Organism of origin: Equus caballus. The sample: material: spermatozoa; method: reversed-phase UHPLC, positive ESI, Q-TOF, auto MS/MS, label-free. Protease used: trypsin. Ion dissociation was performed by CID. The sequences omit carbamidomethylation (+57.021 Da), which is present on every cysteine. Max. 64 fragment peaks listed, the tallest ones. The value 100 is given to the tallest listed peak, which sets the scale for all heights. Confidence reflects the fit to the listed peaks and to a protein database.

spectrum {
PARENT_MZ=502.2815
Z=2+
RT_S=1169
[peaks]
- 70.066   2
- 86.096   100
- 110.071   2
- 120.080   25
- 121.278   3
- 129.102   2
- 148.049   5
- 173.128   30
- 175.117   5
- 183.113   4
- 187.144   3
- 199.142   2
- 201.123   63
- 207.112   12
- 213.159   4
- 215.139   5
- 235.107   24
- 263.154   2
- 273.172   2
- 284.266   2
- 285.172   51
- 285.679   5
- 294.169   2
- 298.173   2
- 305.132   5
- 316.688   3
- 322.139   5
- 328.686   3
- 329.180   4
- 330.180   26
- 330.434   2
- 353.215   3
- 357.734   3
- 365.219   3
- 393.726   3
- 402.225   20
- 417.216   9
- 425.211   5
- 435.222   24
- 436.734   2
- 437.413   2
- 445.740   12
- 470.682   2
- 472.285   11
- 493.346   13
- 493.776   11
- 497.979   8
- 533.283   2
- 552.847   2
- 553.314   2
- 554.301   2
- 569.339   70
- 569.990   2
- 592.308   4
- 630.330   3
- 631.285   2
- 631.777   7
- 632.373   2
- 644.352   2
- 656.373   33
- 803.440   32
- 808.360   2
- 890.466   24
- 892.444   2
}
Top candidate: ISFSPPLSR
Est. probability: 0.99
Competing matches: nothing close
PTMs: none
Elemental formula: C46H74N12O13
Mass error: -1.4 ppm
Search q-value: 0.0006
Protein's organism: Equus caballus
Observed mass: 1002.548 Da
Peaks accounted for: 70.066 [imm(P)]; 86.096 [imm(L/I)]; 120.080 [imm(F)]; 173.128 [a2]; 175.117 [y1]; 183.113 [b2-H2O]; 201.123 [b2]; 207.112 [int SF-CO]; 235.107 [int SF]; 285.172 [y5++]; 298.173 [int PLS]; 322.139 [int SFS]; 328.686 [y6++]; 330.180 [b3-H2O]; 402.225 [y7++]; 417.216 [b4-H2O]; 435.222 [b4]; 436.734 [y8-H2O++]; 445.740 [y8++]; 472.285 [y4]; 493.776 [p-NH3++]; 569.339 [y5]; 656.373 [y6]; 803.440 [y7]; 890.466 [y8]